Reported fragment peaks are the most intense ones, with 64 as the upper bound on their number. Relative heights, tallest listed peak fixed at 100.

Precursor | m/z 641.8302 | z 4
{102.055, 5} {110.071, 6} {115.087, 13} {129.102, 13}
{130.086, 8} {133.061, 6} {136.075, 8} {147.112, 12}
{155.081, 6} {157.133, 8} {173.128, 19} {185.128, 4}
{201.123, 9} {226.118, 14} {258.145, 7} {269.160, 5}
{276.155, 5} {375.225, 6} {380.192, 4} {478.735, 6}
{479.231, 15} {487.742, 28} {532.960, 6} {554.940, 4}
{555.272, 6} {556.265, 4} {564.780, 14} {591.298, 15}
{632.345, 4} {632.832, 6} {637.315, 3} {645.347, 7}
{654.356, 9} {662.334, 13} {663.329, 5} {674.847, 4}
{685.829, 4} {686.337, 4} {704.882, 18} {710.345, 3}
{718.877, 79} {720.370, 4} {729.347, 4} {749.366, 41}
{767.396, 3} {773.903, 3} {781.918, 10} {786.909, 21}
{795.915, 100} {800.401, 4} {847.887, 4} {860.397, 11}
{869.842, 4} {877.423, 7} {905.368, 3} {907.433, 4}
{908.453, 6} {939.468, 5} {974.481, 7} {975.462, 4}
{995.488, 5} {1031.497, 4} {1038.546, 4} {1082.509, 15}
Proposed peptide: LELSRREQPPTEPGPQSASEVEK
Probability correct: 0.99
Mods: none
Molecular formula: C108H178N32O40
Calculated monoisotopic mass: 2563.2878 Da
Backbone bonds with an ion: 11 of 22
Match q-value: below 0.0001
Protein match: Opioid growth factor receptor (OGFR, Q9NZT2)
Species: Homo sapiens
Precursor neutral mass: 2563.292 Da
Residues whose order the peaks leave open: L1-T11, S19-E20
Interpreted peaks: 102.055 = immonium E, 129.102 = y1-H2O, 130.086 = y1-NH3, 147.112 = y1, 155.081 = PG internal, 173.128 = LS-CO internal, 201.123 = LS internal, 226.118 = QP internal, 258.145 = y2-H2O, 276.155 = y2, 375.225 = y3, 380.192 = PGPQ internal, 478.735 = y9-H2O²⁺, 479.231 = y9-NH3²⁺, 487.742 = y9²⁺, 556.265 = y11-NH3²⁺, 564.780 = y11²⁺, 591.298 = y5, 645.347 = b11-H2O²⁺, 654.356 = b11²⁺, 662.334 = y6, 718.877 = b12²⁺, 749.366 = y7, 767.396 = b13²⁺, 786.909 = b14-H2O²⁺, 795.915 = b14²⁺, 860.397 = y8-NH3, 877.423 = y8, 974.481 = y9, 1031.497 = y10

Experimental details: Derived from Homo sapiens. Experimental condition: material: brain; extract: sarkosyl-insoluble fraction; clinical group: Parkinson's disease; method: label-free LC-MS/MS, Q Exactive Plus. Digestion enzyme: trypsin. Method used for fragmentation: HCD.